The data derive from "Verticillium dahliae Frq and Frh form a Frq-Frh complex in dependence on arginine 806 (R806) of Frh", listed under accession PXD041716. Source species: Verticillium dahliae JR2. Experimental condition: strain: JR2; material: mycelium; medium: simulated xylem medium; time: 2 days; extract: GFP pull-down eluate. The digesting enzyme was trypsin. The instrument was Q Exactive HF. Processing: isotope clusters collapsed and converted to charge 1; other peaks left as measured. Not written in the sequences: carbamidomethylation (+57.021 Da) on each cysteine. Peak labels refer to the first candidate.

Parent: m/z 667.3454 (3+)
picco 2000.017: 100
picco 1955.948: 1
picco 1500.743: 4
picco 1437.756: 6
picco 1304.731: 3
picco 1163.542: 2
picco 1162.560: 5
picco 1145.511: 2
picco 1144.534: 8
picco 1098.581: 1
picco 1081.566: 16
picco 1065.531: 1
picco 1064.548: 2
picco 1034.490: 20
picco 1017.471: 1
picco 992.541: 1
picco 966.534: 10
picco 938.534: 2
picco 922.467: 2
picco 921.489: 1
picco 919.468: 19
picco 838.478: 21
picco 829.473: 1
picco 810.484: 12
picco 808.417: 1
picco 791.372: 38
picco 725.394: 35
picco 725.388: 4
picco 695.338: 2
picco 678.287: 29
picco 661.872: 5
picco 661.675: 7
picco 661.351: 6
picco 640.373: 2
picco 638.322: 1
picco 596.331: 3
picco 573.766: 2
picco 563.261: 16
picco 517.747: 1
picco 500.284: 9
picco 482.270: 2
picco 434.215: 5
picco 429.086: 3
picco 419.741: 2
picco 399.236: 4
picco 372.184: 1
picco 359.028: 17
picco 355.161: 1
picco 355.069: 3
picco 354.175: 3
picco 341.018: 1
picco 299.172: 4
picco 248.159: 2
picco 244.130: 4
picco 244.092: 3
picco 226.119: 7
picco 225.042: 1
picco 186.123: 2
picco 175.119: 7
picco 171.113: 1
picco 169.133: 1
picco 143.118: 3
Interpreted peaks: 175.119: y1; 434.215: y3; 563.261: y4; 678.287: y5; 791.372: y6; 919.468: y7; 1034.490: y8; 517.747: y8++; 1162.560: y9; 638.322: y10++; 1500.743: y13; 922.467: y16++; 399.236: b3; 500.284: b4; 299.172: b5++; 725.394: b7; 838.478: b8; 419.741: b8++; 966.534: b9; 1081.566: b10; 661.872: b12++; 1437.756: b13; 1017.471: y8-NH3; 1144.534: y9-H2O; 1145.511: y9-NH3; 482.270: b4-H2O; 1064.548: b10-NH3; 596.331: b11-H2O++; 1304.731: b12-H2O; 810.484: a8; 661.351: precursor-H2O+++; 661.675: precursor-NH3+++; 2000.017: precursor; 143.118: GL-CO internal; 171.113: GL internal; 226.119: PAG internal; 244.092: QD internal; 244.130: DK internal
Candidates:
1. RLETPAGLQDKIDECVR: very high
Mods: only the fixed ones | Formula: C83H142N26O29S | Theoretical neutral mass: 1999.0157 Da | Precursor error: -0.7 ppm | Share of listed intensity explained: 88% | Backbone bonds with an ion: 13 of 16 | Measured neutral mass: 1999.014 Da | Residues the ladder does not order: L2-E3, A6-G7, C15-V16